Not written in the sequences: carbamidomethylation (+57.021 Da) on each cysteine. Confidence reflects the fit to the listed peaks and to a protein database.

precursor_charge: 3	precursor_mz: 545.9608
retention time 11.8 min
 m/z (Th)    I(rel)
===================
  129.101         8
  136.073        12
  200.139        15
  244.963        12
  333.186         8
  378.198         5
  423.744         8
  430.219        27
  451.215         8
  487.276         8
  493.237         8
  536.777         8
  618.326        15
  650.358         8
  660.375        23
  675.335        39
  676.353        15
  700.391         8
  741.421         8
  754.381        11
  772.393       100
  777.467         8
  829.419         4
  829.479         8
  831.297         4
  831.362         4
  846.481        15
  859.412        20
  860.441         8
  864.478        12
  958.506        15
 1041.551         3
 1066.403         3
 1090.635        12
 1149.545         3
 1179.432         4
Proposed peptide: AKTIYTVSPGSEQVR
Confidence in the match: 90%
Runners-up: none found
Chemical formula: C71H118N20O24
Calculated monoisotopic mass: 1634.8628 Da
Share of listed intensity explained: 68%
Peak assignments: {"imm Y": 136.07, "b(2)": 200.14, "b(8)-H2O 2+": 423.74, "y(8) 2+": 430.22, "int(YTVS)": 451.22, "y(5)": 618.33, "b(6)-H2O": 660.38, "y(6)": 675.34, "y(7)-H2O": 754.38, "y(7)": 772.39, "b(8)-H2O": 846.48, "y(8)": 859.41, "b(8)": 864.48, "y(9)": 958.51, "y(10)-H2O": 1041.55}

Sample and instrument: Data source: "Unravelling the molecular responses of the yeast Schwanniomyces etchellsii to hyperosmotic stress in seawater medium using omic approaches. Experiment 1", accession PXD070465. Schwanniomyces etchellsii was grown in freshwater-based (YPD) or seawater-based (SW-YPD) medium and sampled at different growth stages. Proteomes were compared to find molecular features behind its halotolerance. Conditions of this sample: organism: Schwanniomyces etchellsii; strain: CECT 11406; material: yeast cells. Proteins were proteolysed with trypsin. Run on TripleTOF 6600+.